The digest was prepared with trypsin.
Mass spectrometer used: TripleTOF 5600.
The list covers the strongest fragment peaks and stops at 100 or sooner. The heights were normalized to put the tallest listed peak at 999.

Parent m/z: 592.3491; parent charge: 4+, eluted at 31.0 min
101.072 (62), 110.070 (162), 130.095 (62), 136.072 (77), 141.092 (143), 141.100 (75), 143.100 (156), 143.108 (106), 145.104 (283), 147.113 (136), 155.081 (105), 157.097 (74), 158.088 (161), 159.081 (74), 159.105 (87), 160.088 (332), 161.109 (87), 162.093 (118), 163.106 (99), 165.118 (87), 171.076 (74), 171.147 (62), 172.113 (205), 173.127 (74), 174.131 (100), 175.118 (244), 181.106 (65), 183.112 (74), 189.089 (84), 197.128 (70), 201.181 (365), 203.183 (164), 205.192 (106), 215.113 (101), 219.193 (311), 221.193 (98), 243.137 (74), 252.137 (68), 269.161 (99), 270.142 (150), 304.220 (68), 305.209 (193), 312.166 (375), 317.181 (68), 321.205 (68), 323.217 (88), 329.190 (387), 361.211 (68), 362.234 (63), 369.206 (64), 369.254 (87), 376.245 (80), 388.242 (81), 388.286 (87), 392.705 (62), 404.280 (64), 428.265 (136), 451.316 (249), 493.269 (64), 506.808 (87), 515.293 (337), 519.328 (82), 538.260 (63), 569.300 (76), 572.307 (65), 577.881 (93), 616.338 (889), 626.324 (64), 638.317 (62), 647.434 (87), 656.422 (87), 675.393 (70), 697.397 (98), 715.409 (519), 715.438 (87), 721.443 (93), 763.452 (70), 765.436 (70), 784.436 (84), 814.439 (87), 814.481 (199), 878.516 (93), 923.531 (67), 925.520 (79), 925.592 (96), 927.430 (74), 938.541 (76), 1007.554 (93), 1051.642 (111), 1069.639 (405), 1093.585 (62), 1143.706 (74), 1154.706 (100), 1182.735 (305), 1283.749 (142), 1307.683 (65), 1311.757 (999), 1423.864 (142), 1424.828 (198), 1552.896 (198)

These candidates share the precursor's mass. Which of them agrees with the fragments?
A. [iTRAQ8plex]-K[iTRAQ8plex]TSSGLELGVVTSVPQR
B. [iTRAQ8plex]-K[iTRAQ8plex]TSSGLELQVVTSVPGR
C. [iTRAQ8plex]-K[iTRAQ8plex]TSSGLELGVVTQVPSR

Option B.

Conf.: almost certain
Ions assigned: 175.12 [y1], 215.11 [y2-NH3], 305.21 [cleaved tag], 312.17 [y3-NH3], 329.19 [y3], 369.25 [b1++], 428.27 [y4], 506.81 [b4++], 515.29 [y5], 616.34 [y6], 697.40 [y7-H2O], 715.41 [y7], 814.48 [y8], 925.52 [y9-NH3], 925.59 [b3], 1051.64 [b5-H2O], 1069.64 [b5], 1182.74 [b6], 1311.76 [b7], 1424.83 [b8], 1552.90 [b9]